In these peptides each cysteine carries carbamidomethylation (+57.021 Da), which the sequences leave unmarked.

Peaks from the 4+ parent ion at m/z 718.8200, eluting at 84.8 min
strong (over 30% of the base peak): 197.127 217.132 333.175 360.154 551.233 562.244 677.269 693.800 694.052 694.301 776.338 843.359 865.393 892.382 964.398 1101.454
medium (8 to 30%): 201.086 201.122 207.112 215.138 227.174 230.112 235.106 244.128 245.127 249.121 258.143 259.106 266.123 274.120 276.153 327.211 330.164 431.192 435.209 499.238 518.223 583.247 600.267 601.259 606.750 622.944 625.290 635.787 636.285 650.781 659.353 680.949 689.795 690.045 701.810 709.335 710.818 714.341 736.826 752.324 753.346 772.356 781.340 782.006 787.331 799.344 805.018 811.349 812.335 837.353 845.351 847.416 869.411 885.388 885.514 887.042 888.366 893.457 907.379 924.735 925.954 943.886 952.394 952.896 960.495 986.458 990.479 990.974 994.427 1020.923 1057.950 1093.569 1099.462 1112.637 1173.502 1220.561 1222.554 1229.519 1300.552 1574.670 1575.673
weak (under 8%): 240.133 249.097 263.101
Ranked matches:
#1 VPFDASTLHQSDAMAAQHGMVDGGDGEK via the M+1 peak (0.80)
Neutral mass: 2871.251 Da (M+1 peak)
Peaks accounted for: 197.127 = b2, 215.138 = int TL, 217.132 = int PF-28, 235.106 = int FD-28, 245.127 = int PF, 258.143 = y2-18, 263.101 = int FD, 266.123 = int HQ, 274.120 = int AMA, 276.153 = y2, 333.175 = y3, 360.154 = int PFD, 431.192 = int PFDA, 518.223 = int PFDAS, 551.233 = y11^2+, 562.244 = y6, 606.750 = y12-17^2+, 650.781 = y13^2+, 677.269 = y7, 680.949 = y20^3+, 693.800 = y27^4+, 694.052 = y27^4+ isotope, 694.301 = y27^4+ 2nd isotope, 752.324 = y22^3+, 776.338 = y8, 781.340 = y23^3+, 787.331 = y16^2+, 805.018 = y24^3+, 843.359 = y25^3+, 888.366 = y18^2+, 892.382 = y26^3+, 907.379 = y9, 924.735 = y27^3+, 943.886 = y19-17^2+, 952.394 = y19^2+, 952.896 = y19^2+ isotope, 964.398 = y10, 1020.923 = y20^2+, 1101.454 = y11, 1229.519 = y12, 1300.552 = y13

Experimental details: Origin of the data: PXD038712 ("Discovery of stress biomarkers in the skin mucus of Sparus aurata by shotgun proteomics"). The sample is from Sparus aurata. enzyme=trypsin. Instrument for these spectra: Q Exactive.